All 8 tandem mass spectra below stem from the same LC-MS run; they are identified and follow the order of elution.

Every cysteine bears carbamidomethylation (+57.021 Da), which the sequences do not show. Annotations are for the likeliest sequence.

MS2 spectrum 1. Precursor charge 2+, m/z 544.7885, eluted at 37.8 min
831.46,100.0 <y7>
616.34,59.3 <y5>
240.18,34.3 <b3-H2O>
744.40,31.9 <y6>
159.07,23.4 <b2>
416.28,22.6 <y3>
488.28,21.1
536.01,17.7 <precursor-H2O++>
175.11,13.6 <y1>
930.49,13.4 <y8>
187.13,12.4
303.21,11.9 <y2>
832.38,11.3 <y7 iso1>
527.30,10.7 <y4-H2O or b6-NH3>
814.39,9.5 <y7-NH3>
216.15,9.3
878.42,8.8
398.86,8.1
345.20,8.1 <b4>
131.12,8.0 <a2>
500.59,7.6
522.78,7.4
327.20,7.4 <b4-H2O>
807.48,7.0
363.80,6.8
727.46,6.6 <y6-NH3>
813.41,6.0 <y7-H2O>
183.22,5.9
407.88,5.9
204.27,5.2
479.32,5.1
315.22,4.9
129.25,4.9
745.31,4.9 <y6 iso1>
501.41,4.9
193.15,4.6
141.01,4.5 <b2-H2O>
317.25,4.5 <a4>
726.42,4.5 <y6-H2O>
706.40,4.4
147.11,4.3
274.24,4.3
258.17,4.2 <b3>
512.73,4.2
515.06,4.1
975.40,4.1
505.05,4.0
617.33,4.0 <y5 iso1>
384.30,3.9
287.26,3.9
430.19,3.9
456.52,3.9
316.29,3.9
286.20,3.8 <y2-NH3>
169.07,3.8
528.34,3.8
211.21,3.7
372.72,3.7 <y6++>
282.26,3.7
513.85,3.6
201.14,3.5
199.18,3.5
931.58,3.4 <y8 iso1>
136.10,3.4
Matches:
* ASVSQAEIQR: 0.99

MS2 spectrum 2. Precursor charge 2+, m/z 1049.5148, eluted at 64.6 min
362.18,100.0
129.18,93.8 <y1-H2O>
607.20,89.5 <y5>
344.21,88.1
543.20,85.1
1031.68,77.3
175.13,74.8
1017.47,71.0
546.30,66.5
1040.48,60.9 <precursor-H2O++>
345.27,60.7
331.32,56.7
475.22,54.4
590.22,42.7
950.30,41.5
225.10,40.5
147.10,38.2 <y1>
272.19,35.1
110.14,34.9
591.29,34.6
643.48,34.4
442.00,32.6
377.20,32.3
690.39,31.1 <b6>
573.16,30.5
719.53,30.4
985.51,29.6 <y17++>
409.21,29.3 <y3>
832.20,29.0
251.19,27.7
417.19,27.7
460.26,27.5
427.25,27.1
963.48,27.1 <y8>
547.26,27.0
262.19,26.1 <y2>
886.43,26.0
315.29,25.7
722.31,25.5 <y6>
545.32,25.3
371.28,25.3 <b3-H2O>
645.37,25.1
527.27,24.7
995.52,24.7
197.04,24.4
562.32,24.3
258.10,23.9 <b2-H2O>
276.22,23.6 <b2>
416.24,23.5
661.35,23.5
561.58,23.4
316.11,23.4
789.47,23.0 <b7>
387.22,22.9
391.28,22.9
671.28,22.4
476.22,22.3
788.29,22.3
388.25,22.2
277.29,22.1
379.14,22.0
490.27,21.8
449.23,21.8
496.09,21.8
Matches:
* KFLSDVVCADLKDPTM(ox)DK: 0.99

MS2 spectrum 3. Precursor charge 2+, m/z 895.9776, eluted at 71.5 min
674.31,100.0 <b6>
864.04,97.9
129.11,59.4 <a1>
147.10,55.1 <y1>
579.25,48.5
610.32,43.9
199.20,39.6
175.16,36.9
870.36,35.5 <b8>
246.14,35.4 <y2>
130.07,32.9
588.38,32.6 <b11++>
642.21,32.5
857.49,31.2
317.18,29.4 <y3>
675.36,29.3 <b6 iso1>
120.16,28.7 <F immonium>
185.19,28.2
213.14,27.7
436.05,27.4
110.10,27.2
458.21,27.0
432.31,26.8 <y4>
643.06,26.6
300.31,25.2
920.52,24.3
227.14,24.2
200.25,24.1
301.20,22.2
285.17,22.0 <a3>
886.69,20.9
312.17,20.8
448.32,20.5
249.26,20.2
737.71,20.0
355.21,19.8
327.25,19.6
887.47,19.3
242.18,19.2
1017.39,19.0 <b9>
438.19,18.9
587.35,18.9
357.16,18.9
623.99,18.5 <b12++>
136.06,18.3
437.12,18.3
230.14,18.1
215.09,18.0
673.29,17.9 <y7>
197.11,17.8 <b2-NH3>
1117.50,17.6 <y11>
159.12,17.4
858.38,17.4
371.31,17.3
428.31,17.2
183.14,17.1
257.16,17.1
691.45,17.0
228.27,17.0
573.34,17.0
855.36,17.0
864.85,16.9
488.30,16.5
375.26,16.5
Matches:
* RGVM(ox)VDPVFTGAIDAVK: 0.99

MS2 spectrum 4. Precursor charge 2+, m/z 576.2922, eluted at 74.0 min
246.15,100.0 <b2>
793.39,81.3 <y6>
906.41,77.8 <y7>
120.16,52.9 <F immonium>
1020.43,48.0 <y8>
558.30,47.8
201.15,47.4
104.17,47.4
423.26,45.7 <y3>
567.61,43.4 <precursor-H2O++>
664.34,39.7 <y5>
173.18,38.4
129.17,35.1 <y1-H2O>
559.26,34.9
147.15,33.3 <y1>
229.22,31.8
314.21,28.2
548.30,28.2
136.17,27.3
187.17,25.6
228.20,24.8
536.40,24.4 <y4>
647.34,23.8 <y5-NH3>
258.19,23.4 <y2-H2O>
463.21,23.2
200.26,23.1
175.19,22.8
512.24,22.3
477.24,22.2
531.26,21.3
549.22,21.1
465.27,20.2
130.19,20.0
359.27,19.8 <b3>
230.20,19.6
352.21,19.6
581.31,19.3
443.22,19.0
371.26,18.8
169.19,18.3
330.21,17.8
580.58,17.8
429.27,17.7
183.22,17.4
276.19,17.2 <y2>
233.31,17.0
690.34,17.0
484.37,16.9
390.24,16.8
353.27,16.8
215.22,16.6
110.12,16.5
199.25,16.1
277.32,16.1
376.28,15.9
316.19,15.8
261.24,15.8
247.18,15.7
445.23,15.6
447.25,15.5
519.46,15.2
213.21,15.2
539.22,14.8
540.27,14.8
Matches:
* MNIEQIFEK: 0.99

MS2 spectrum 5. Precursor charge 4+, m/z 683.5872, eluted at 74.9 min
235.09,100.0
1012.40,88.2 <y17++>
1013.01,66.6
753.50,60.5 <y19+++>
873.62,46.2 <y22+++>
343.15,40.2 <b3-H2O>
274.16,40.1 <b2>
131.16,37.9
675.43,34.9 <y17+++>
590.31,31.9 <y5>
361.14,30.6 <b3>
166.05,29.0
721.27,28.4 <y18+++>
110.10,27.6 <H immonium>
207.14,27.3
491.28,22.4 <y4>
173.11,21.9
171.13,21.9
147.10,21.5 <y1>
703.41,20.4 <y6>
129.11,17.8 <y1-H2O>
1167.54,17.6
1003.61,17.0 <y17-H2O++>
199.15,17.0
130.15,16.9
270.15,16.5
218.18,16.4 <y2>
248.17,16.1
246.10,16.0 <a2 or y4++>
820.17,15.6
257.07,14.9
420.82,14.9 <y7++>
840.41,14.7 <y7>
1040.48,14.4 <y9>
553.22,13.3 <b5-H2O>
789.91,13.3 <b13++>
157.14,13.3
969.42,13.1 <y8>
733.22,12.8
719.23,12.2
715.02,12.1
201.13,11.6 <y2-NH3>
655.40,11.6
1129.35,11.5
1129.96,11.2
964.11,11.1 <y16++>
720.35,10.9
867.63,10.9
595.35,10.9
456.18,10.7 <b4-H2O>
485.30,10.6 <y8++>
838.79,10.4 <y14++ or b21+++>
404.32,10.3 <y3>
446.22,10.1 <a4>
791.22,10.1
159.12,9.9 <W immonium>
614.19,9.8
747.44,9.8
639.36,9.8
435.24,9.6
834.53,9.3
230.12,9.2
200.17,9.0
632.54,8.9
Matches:
* ICSIPHPSYHEEQLAEHIVSWAK: 0.99

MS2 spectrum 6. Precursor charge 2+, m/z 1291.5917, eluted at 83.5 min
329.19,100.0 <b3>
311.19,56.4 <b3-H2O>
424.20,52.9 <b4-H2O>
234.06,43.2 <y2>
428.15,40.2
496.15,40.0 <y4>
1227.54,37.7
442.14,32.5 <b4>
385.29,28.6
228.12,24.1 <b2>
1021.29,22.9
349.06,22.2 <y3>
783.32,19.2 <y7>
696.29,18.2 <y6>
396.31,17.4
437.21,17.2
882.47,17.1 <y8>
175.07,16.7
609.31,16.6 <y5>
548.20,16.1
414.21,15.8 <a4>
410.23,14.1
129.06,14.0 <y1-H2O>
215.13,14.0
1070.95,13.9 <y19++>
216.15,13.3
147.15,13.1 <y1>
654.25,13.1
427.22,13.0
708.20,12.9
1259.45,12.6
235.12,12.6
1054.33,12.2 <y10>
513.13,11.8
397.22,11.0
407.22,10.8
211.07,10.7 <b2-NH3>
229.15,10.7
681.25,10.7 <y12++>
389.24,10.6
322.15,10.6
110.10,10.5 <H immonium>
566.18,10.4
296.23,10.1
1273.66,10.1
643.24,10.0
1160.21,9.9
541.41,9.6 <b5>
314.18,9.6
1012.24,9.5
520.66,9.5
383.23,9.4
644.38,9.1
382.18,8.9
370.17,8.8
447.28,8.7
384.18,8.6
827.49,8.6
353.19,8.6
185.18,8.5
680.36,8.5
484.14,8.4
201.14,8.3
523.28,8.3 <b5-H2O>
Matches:
* INTLVPSHDEDFCGDVSSLFDSK: 0.99

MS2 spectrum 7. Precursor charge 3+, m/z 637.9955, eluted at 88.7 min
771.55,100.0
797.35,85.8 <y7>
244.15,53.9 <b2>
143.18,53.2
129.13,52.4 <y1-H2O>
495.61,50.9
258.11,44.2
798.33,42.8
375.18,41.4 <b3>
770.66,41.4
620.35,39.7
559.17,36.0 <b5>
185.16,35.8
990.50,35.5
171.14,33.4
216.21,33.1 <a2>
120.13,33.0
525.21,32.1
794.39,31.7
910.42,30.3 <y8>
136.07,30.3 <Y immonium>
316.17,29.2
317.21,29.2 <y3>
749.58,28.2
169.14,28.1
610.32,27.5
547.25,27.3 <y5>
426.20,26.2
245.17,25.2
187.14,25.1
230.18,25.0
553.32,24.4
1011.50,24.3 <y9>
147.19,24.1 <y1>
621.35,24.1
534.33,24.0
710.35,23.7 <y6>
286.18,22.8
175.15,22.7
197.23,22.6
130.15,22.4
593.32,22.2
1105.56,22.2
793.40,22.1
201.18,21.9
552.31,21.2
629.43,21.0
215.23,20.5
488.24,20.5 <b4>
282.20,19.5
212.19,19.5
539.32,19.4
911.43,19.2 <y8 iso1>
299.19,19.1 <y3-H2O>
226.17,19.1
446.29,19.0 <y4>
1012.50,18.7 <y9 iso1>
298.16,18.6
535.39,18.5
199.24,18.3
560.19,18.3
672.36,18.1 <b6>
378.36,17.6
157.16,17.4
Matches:
* NEMLAITQTLSYTEAVK: 0.99

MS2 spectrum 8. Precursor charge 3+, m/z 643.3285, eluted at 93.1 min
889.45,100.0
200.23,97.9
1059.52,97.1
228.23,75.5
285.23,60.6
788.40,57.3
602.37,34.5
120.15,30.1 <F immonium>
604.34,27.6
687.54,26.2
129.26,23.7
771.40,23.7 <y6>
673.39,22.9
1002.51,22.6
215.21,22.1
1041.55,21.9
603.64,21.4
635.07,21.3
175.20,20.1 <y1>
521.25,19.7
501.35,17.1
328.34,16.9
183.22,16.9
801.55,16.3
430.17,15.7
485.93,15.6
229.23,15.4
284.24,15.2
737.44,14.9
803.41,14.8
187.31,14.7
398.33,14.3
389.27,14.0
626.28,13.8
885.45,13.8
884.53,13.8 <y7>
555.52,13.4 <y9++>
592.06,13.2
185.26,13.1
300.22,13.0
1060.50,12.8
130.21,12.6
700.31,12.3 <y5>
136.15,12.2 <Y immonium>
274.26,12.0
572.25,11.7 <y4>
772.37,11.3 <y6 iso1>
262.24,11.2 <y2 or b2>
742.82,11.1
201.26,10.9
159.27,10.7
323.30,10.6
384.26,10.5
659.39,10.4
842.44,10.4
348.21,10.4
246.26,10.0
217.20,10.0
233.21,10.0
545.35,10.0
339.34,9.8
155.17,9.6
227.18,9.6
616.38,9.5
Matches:
* FNPSYLPPQLAQYFSR: 0.90

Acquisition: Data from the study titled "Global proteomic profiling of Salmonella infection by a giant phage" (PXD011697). Sample origin: Salmonella phage SPN3US. Sample conditions: material: cells; medium: M9CA medium with glucose. For digestion, trypsin was used. Data acquired on Orbitrap Fusion Lumos. Low-resolution MS/MS; allow 0.5 m/z on fragment masses.